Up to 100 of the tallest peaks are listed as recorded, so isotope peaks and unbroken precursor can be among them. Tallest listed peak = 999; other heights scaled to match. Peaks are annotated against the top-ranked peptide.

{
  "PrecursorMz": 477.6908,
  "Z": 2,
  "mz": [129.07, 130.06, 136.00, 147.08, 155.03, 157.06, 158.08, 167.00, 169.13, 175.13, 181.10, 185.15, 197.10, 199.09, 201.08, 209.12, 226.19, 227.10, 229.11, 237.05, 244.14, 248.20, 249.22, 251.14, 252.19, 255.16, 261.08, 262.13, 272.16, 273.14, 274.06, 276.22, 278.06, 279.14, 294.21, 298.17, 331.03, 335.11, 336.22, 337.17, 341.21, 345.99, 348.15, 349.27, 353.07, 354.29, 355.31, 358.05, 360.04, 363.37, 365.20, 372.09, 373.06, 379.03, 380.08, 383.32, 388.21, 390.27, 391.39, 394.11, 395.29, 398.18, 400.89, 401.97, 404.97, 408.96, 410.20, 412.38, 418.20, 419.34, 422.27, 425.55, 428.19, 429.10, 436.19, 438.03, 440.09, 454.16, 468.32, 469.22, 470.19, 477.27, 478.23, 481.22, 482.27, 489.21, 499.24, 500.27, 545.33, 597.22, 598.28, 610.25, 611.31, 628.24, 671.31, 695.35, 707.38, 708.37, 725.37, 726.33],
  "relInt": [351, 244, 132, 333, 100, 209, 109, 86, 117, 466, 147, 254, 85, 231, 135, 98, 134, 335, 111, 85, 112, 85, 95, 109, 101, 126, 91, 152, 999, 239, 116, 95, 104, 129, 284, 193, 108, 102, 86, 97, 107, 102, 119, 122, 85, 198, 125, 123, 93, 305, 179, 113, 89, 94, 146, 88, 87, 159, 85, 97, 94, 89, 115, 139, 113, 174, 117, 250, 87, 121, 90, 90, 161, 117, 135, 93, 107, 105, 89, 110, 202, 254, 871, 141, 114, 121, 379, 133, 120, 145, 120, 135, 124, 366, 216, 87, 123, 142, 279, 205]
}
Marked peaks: 175.13 y1 | 201.08 a2 | 229.11 b2 | 272.16 y2 | 341.21 y3-H3PO4 | 358.05 b3 | 428.19 y4-H3PO4 | 499.24 y5-H3PO4 | 500.27 y5-H3PO4 M+1 | 597.22 y5 | 628.24 y6-H3PO4 | 725.37 y7-H3PO4
Rank 1: MPEASS[Phospho]PR (0.95)
Modifications: phosphorylation on S6 | Molecular formula: C35H60N11O16PS | Share of listed intensity explained: 21% | From protein: Monoglyceride lipase (Mgll, O35678) | Position in protein: 1-8 | Species: Mus musculus | Precursor neutral mass: 953.367 Da | Residues whose order the peaks leave open: M1-P2, A4-S6

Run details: Derived from Mus musculus. Source instrument: Orbitrap Fusion Lumos. Low-resolution MS/MS; allow 0.5 m/z on fragment masses.